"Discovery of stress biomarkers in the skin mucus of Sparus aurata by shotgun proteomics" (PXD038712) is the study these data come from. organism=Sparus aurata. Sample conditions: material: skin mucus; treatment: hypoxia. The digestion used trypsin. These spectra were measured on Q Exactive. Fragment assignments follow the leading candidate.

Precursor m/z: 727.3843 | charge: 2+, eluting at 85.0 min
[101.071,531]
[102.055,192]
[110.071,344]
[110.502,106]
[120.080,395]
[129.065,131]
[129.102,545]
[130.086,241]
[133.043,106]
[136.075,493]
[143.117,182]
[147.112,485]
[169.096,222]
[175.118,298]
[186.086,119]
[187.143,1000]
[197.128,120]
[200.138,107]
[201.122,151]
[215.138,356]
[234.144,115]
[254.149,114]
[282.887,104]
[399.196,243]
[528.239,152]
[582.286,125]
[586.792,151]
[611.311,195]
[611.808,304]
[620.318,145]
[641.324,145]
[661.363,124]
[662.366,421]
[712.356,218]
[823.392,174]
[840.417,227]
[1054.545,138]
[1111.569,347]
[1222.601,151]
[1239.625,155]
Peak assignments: y1 (147.112), y3 (399.196), y4 (528.239), y5 (641.324), y6 (712.356), y7 (840.417), y9 (1054.545), y10 (1111.569), y11 (1239.625), y11++ (620.318), b2 (215.138), y1-H2O (129.102), y1-NH3 (130.086), y7-NH3 (823.392), y11-NH3 (1222.601), y11-H2O++ (611.311), y11-NH3++ (611.808), b2-H2O (197.128), a2 (187.143), QG internal (186.086), Imm-Q (101.071), Imm-E (102.055), Imm-H (110.071)
Match: TLQGTIQALEHDK
Estimated confidence: confident, 99%
Modified residues: none | Elemental formula: C62H104N18O22 | Explained intensity: 66% | Backbone bonds with an ion: 9 of 12 | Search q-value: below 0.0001 | Protein match: CAP-Gly domain containing linker protein 1 (CLIP1, A0A671VVG4) | Order taken from the database: T1-L2, T5-I6, H11-D12